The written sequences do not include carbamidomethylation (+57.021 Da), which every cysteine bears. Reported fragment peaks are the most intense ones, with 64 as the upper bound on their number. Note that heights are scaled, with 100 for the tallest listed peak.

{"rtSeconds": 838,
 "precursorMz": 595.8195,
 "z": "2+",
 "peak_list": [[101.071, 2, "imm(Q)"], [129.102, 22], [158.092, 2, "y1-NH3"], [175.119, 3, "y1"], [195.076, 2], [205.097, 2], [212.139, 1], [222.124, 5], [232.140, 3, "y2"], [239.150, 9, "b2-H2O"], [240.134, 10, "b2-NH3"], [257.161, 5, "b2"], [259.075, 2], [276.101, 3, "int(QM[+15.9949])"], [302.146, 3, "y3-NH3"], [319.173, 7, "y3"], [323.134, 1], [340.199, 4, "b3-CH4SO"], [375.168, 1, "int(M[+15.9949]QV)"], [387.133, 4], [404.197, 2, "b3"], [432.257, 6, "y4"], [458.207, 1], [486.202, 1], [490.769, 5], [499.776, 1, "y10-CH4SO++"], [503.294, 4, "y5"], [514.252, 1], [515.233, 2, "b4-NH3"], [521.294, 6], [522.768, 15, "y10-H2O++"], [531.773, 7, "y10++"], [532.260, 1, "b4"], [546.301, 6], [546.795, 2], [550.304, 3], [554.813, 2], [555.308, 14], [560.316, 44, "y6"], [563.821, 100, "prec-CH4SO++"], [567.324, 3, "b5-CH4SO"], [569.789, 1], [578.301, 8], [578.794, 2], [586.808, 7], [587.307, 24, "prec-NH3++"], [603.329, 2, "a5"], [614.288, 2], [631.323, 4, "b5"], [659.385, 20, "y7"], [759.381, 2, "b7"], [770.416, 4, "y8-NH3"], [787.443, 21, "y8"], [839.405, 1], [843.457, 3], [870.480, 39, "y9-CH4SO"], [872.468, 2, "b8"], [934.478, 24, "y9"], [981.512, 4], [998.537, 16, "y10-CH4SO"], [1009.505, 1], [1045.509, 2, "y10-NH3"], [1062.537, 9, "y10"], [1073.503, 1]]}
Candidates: {"KQM[+15.9949]QVGALSGR": "99%"}
Modifications: oxidation on M3 | Molecular formula: C48H87N17O16S | Theoretical neutral mass: 1189.6237 Da | Precursor error: +0.6 ppm | Bond coverage: 10 of 10 | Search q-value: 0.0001 | Precursor neutral mass: 1189.624 Da

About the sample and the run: The sample originates from Lathyrus oleraceus. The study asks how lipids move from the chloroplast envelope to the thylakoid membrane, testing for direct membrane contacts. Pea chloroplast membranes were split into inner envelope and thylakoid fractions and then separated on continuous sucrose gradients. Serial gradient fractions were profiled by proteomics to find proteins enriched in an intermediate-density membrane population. Conditions of this sample: material: chloroplast membrane fraction; extract: sucrose gradient membrane fraction, in-gel tryptic digest. Proteolysis was carried out with trypsin. Instrument for these spectra: Orbitrap Eclipse.